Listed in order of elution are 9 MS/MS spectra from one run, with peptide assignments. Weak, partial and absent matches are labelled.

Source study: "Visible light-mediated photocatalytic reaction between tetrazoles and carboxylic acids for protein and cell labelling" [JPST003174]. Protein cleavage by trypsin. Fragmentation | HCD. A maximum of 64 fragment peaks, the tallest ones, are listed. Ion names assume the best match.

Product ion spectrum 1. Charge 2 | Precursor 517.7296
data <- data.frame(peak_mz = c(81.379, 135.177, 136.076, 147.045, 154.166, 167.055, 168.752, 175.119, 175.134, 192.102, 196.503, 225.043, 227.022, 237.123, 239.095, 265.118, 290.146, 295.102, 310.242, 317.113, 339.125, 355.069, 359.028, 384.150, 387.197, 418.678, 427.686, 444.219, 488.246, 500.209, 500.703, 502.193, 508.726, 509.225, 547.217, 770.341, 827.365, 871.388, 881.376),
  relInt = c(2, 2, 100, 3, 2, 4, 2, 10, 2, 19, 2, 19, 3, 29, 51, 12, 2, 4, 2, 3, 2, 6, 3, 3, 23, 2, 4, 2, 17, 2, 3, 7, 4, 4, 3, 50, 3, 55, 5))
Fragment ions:
- y1 +R, 175.119
- y2 +D, 290.146
- y3 +P, 387.197
- y4 +T, 488.246
- y7 +N[-17.0265]AN, 770.341
- y8 +T, 871.388
- b2 +YT, 265.118
- b5 +N[-17.0265]AN, 547.217
- y8-NH3 2+, 427.686
- a2, 237.123
- parent-H2O 2+, 508.726
- parent-NH3 2+, 509.225
- internal TN[-17.0265]AN, 384.150
- immonium Y, 136.076
Call: YTN[-17.0265]ANTPDR
Match probability: 0.35
Alternatives: YTNAN[-17.0265]TPDR [0.35]
Measured neutral mass: 1033.445 Da

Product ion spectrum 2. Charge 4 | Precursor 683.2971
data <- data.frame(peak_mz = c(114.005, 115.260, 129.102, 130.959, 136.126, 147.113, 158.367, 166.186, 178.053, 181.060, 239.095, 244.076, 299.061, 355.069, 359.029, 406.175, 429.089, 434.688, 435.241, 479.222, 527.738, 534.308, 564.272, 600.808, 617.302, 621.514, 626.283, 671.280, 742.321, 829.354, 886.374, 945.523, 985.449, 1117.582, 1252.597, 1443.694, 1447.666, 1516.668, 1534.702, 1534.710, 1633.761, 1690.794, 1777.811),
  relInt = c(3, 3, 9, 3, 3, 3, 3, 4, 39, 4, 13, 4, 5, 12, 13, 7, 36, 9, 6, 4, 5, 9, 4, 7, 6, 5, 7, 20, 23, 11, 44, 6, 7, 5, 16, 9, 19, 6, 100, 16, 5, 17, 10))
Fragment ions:
- y1 +K, 147.113
- y13 2+, 742.321
- y15 2+ +SS, 829.354
- y16 2+ +N, 886.374
- b13, 1447.666
- b14 +S, 1534.702
- y1-H2O, 129.102
- b14-H2O, 1516.668
Call: NKEALC[+57.0215]IENSSNSSSDEDEEEKSK picked at isotope +1
Match probability: 0.50
Alternatives: none close
Measured neutral mass: 2729.159 Da (M+1 peak)

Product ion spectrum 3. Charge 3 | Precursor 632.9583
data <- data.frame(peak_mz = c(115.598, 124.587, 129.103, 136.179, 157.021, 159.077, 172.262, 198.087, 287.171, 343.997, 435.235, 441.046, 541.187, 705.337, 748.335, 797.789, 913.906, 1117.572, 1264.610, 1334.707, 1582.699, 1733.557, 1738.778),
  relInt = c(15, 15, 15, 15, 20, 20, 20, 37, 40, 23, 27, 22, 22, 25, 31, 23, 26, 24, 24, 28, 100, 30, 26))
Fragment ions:
- y3 +C[+57.0215]KK, 435.235
- y11, 1117.572
- y14 2+ +SC[+57.0215]M, 748.335
- y15 +S, 1582.699
- y17 +GV, 1738.778
- b2 +AS, 159.077
- y1-H2O, 129.103
- b3-H2O, 198.087
Call: ASGVSSC[+57.0215]MGDSGGPLVC[+57.0215]KK
Match probability: 0.90
Alternatives: none close
Precursor mass error: -0.5 ppm; Explained intensity: 45%; Bond coverage: 5 of 18; Measured neutral mass: 1895.853 Da; Specificity: one end was not made by the enzyme

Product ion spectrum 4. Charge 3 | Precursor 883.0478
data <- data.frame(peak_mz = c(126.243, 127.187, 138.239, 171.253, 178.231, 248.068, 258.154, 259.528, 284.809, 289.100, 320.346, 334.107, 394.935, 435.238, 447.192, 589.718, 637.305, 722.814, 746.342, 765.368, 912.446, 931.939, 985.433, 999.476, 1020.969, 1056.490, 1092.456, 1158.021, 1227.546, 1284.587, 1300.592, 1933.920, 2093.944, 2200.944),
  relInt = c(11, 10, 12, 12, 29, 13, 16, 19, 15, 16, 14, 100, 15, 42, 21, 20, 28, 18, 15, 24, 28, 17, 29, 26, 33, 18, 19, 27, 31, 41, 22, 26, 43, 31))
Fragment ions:
- y3 +C[+57.0215]KK, 435.238
- y20 2+, 985.433
- y21 2+ +A, 1020.969
- y22 +C[+57.0215], 2200.944
- b3 +DAM[+15.9949], 334.107
- b4 +I, 447.192
- y22-NH3 2+, 1092.456
Call: DAM[+15.9949]IC[+57.0215]AGASGVSSC[+57.0215]M[+15.9949]GDSGGPLVC[+57.0215]KK
Match probability: 0.35
Alternatives: none close
Measured neutral mass: 2646.122 Da

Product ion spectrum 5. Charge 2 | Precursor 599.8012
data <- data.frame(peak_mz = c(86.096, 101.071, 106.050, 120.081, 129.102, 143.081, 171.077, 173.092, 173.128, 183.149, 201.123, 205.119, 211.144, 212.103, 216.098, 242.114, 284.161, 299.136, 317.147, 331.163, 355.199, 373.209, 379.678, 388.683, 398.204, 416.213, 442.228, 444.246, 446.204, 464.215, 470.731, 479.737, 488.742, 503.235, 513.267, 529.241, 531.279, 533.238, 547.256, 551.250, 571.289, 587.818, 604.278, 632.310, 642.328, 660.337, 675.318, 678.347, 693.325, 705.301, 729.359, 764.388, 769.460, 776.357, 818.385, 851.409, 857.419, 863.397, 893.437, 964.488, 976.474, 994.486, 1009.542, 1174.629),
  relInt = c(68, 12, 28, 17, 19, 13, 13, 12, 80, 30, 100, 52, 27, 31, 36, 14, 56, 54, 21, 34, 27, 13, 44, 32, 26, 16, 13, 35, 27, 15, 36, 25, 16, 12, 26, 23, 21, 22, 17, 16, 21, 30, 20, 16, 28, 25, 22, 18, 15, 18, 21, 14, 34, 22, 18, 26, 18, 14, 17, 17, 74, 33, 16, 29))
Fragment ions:
- y1 +S, 106.050
- y2 +V, 205.119
- b2 +LS, 201.123
- b4 +TA, 373.209
- b5 +A, 444.246
- b6 +S, 531.279
- b7 +F, 678.347
- b9 +SQ, 893.437
- b10 +T, 994.486
- y4-H2O, 416.213
- b3-H2O, 284.161
- b4-H2O, 355.199
- b6-H2O, 513.267
- b7-H2O, 660.337
- b10-H2O, 976.474
- a2, 173.128
- internal AA, 143.081
- internal TA, 173.092
- internal SQ, 216.098
- internal SQT-H2O, 299.136
- internal SQT, 317.147
- internal STAA, 331.163
- internal FSQT, 464.215
- immonium L/I, 86.096
- immonium Q, 101.071
- immonium F, 120.081
Call: LSTAASFSQTVS
Match probability: 0.99
Alternatives: none close
Precursor mass error: +0.1 ppm; Explained intensity: 52%; Bond coverage: 8 of 11; Measured neutral mass: 1197.588 Da; Specificity: one end was not made by the enzyme

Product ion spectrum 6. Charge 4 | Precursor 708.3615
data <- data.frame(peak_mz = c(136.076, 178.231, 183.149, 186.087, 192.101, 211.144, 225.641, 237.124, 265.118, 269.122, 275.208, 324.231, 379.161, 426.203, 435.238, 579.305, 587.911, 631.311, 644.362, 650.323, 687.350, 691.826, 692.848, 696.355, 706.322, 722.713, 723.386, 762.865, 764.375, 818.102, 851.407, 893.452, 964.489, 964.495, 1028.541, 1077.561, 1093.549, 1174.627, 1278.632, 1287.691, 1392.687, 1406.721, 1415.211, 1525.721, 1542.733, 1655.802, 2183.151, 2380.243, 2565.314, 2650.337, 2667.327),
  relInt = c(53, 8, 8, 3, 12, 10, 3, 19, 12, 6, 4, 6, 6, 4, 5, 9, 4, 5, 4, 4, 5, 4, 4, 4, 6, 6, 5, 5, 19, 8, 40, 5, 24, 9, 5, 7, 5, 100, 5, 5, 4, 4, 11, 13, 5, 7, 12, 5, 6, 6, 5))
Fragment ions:
- y2 +KK, 275.208
- y3 +C[+57.0215], 435.238
- y5 +TN, 650.323
- y6 +N, 764.375
- y7 +S, 851.407
- y7 2+, 426.203
- y8 +L, 964.489
- y9 +L, 1077.561
- y10 +P, 1174.627
- y11 +L, 1287.691
- y11 2+, 644.362
- y13 2+ +AS, 723.386
- y19, 2183.151
- y22 3+ +AN[-17.0265]T, 818.102
- y24 +TN, 2667.327
- b2 +YT, 265.118
- b3 +N, 379.161
- b23 2+, 1278.632
- y10-NH3 2+, 579.305
- y24-NH3, 2650.337
- b14-H2O, 1525.721
- a2, 237.124
- internal LP-CO, 183.149
- internal NA, 186.087
- internal LP, 211.144
- internal LPL, 324.231
- immonium Y, 136.076
Call: YTNAN[-17.0265]TPDRLQQASLPLLSNTNC[+57.0215]KK
Match probability: 0.55
Alternatives: YTN[-17.0265]ANTPDRLQQASLPLLSNTNC[+57.0215]KK [0.05]
Measured neutral mass: 2829.417 Da

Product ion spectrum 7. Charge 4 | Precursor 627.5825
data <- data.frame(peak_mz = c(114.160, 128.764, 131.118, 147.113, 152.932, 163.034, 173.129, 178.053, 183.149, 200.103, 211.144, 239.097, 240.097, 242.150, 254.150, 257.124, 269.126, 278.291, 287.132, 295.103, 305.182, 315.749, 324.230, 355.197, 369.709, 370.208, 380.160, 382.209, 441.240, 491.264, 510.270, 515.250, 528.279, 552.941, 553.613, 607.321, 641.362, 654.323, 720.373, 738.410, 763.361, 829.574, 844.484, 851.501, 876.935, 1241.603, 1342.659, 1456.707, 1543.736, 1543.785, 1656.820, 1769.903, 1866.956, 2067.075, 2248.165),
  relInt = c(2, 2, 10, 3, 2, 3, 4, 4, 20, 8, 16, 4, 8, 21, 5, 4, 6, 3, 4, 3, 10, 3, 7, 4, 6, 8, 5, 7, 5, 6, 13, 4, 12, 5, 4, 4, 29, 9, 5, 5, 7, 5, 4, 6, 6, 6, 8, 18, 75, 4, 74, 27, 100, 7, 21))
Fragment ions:
- y1 +K, 147.113
- y3 +GT, 305.182
- y4 +W, 491.264
- y5 +Y, 654.323
- y9, 1241.603
- y10 +T, 1342.659
- y11 +N, 1456.707
- y12 +S, 1543.736
- y12 3+, 515.250
- y13 +L, 1656.820
- y13 3+, 552.941
- y14 +L, 1769.903
- y15 +P, 1866.956
- y17 +SL, 2067.075
- b2 +LQ, 242.150
- b3 +Q, 370.208
- b5 +AS, 528.279
- b6 +L, 641.362
- b7 +P, 738.410
- b8 +L, 851.501
- y12-H2O 2+, 763.361
- y14-NH3 2+, 876.935
- y19-H2O, 2248.165
- b5-H2O, 510.270
- internal LP-CO, 183.149
- internal QA, 200.103
- internal LP, 211.144
- internal QQ, 257.124
- internal LPL, 324.230
Call: LQQASLPLLSNTNC[+57.0215]K[+57.0215]KYWGTK
Match probability: 0.35
Alternatives: LQQASLPLLSNTNC[+57.0215]KK[+57.0215]YWGTK [0.35]
Measured neutral mass: 2506.301 Da

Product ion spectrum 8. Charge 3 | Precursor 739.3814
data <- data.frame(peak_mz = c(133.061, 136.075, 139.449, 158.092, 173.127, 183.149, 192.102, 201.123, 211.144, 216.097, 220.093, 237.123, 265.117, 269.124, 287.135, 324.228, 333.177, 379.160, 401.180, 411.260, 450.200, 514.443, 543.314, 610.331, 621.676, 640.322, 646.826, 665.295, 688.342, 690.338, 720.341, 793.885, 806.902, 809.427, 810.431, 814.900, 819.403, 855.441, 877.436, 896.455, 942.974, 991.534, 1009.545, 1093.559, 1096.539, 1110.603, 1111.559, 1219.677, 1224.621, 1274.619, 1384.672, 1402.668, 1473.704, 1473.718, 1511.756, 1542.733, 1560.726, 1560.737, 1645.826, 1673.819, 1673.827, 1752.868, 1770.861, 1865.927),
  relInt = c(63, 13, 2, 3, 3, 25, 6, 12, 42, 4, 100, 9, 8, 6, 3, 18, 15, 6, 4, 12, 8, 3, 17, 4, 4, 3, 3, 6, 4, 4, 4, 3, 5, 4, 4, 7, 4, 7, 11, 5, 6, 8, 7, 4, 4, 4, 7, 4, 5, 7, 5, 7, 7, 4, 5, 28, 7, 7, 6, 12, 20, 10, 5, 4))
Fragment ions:
- y1 +N, 133.061
- y2 +S, 220.093
- y3 +L, 333.177
- y5 +PL, 543.314
- b2 +YT, 265.117
- b3 +N, 379.160
- b4 +A, 450.200
- b6 +NT, 665.295
- b11, 1274.619
- b12 +Q, 1402.668
- b13 +A, 1473.704
- b14 +S, 1560.737
- b15 +L, 1673.827
- b16 +P, 1770.861
- b12-H2O, 1384.672
- b14-H2O, 1542.733
- b16-H2O, 1752.868
- b16-NH3 2+, 877.436
- a2, 237.123
- a15, 1645.826
- internal SL-CO, 173.127
- internal LP-CO, 183.149
- internal SL, 201.123
- internal LP, 211.144
- internal TN, 216.097
- internal TNA-H2O, 269.124
- internal TNA, 287.135
- internal LPL, 324.228
- internal TNAN, 401.180
- internal SLPL, 411.260
- internal PDRLQ, 610.331
- immonium Y, 136.075
Call: YTNANTPDRLQQASLPLLSN
Match probability: 0.99
Alternatives: none close
Precursor mass error: -0.4 ppm; Explained intensity: 76%; Bond coverage: 13 of 19; Measured neutral mass: 2215.122 Da; Specificity: one end was not made by the enzyme

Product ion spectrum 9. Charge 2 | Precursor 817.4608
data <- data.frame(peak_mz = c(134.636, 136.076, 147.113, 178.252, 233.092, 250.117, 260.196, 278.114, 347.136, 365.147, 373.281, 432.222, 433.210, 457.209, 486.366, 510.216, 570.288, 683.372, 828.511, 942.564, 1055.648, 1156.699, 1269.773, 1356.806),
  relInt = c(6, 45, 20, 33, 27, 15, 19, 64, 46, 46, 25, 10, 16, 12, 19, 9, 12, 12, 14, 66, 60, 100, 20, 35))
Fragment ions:
- y1 +K, 147.113
- y2 +L, 260.196
- y3 +L, 373.281
- y4 +L, 486.366
- y7 +NDI, 828.511
- y8 +N, 942.564
- y9 +I, 1055.648
- y10 +T, 1156.699
- y11 +L, 1269.773
- y12 +S, 1356.806
- b2 +YN, 278.114
- b3 +S, 365.147
- b3-H2O, 347.136
- a2, 250.117
- immonium Y, 136.076
Call: YNSLTINNDILLLK
Match probability: 0.75
Alternatives: none close
Measured neutral mass: 1632.907 Da